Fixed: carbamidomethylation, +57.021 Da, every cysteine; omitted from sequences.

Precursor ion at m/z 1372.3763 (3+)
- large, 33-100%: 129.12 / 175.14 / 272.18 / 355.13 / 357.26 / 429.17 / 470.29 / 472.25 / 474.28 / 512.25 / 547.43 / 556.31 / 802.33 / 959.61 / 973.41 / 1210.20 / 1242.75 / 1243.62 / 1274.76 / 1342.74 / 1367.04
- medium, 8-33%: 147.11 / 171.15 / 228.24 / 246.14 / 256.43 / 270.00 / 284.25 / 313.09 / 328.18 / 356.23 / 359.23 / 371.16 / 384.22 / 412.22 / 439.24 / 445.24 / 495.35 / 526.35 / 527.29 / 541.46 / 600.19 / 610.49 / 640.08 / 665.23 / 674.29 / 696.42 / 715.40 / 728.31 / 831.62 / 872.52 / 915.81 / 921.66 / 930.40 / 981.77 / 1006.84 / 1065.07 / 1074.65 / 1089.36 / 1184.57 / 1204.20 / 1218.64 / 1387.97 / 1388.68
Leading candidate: YALVAGDRDIEAGTVGLKDLSTGDQIDVPADSVVAEVLSR (0.90)
Mods: none; Calculated monoisotopic mass: 4114.1070 Da; Precursor error: +0.0 ppm; Share of listed intensity explained: 25%; Source protein: Histidine--tRNA ligase (hisS, A0QWK7); Residues: 384-423; Organism: Mycolicibacterium smegmatis; Observed mass: 4114.107 Da; Residues the ladder does not order: Y1-A12, G13-K18, L20-D27, P29-D31, A35-E36, V37-S39
Matched peaks: y12 = 1242.75; b19^2 = 973.41; y12 isotope = 1243.62; y1 = 175.14; y4 = 474.28; y9 = 959.61; b12 = 1274.76; y10 or b10 = 1074.65; y6 = 674.29; b27^2 = 1387.97; b18^2 = 915.81; y8 = 872.52

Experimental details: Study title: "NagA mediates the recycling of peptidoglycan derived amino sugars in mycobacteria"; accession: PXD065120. The specimen is from Mycolicibacterium smegmatis. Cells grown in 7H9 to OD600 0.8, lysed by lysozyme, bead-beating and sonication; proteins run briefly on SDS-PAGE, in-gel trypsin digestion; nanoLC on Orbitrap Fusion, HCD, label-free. Experimental condition: material: whole cells; medium: Middlebrook 7H9; time: mid-exponential phase (OD600 0.8); genotype: wild type. Proteins were cut into peptides with trypsin. Data acquired on Orbitrap Fusion. Fragment masses are of low resolution, good to about 0.5 m/z.